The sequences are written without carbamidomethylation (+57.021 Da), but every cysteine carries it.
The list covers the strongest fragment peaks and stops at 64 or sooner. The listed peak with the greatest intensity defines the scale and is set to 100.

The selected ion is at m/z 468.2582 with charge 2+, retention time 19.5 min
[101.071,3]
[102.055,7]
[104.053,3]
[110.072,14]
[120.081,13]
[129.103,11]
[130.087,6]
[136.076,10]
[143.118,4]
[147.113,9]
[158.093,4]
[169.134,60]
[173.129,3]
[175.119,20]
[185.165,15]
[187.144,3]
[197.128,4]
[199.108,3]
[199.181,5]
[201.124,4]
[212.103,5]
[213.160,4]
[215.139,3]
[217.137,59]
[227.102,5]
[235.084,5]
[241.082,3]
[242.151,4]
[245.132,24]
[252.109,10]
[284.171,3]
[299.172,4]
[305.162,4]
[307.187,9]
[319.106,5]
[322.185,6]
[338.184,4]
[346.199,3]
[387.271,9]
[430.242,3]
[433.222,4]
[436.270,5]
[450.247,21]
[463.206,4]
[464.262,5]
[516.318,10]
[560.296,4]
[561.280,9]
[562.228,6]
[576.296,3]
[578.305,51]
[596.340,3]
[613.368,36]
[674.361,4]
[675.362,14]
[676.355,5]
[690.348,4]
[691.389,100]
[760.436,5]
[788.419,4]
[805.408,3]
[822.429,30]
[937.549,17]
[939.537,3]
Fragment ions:
* 175.119 = y1+ +R
* 322.185 = y2+ +F
* 450.247 = y3+ +Q
* 578.305 = y4+ +Q
* 691.389 = y5+ +I
* 346.199 = y5++
* 822.429 = y6+ +M
* 245.132 = b2+ +LM
* 158.093 = y1-NH3+
* 305.162 = y2-NH3+
* 433.222 = y3-NH3+
* 560.296 = y4-H2O+
* 561.280 = y4-NH3+
* 674.361 = y5-NH3+
* 805.408 = y6-NH3+
* 217.137 = a2+
* 242.151 = int(IQ)
* 101.071 = Q immonium
* 104.053 = M immonium
* 120.081 = F immonium
Peptide: LMIQQFR (0.99)
Modifications: none; Molecular formula: C42H70N12O10S; Mass error: -4.3 ppm; Backbone bonds with an ion: 6 of 6; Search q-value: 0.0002; Protein: DNA replication and repair protein RecF (recF, Q9KVX4); Precursor neutral mass: 934.502 Da
Probable second peptide in the scan: LVNHPNIPELVR, 3+, precursor 467.61. Ions: b2+ 213.160, y3+ 387.271, b4+ 464.262, y4+ 516.318, y5+ 613.368, b6+ 675.362, y8+ 937.549

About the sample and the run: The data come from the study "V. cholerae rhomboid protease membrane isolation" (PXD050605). Source organism: Vibrio cholerae O1 biovar El Tor str. N16961. Sample conditions: strain: N16961; material: membrane fraction; fraction: gel band 10. Peptides were produced with trypsin as the protease. The instrument in this experiment was Orbitrap Fusion Lumos.